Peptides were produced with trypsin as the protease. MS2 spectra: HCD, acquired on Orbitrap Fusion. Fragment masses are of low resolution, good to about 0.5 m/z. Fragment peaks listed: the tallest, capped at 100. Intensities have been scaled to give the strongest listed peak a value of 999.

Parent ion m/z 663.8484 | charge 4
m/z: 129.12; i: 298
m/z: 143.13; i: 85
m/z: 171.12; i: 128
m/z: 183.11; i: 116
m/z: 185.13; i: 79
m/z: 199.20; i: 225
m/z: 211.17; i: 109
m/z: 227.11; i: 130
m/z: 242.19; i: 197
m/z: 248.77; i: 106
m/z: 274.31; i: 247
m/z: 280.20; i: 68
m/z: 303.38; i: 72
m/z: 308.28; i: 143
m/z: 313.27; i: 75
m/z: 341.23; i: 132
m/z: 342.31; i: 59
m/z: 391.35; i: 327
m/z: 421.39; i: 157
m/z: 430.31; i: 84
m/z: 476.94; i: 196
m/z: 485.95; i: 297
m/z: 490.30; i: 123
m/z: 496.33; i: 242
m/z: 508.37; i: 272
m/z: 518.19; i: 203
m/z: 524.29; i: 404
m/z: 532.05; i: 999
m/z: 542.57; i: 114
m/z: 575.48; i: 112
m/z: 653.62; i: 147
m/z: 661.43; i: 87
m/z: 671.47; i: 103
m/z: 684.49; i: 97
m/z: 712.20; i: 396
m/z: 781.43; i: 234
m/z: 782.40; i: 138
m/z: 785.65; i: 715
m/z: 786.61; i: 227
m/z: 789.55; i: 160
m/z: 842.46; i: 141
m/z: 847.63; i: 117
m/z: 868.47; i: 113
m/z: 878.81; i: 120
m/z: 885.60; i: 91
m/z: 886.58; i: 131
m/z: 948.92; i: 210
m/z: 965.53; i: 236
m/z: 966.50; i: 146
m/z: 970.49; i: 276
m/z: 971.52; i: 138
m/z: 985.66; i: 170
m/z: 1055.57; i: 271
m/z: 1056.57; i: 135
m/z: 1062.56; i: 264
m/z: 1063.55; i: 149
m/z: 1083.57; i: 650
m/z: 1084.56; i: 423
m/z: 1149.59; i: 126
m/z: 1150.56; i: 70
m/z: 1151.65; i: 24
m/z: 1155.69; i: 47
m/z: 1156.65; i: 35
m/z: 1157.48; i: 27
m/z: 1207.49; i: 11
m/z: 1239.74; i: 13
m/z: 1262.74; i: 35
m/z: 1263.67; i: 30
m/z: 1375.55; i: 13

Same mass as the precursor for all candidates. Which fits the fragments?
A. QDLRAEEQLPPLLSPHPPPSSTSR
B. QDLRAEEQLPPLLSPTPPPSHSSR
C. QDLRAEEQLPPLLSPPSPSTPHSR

QDLRAEEQLPPLLSPPSPSTPHSR, option C.

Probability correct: 99%
Marked peaks: {"b2-NH3": 227.11, "y4^2": 248.77, "y7^2": 391.35, "y4": 496.33, "y15^3": 524.29, "y10^2": 532.05, "b9^2": 542.57, "y11^2": 575.48, "y7": 781.43, "y7+i": 782.40, "y15^2": 785.65, "b7": 842.46, "y8": 868.47, "y9": 965.53, "y9+i": 966.50, "b8": 970.49, "b8+i": 971.52, "a9": 1055.57, "y10": 1062.56, "y10+i": 1063.55, "b9": 1083.57, "b9+i": 1084.56, "y11": 1149.59, "y11+i": 1150.56}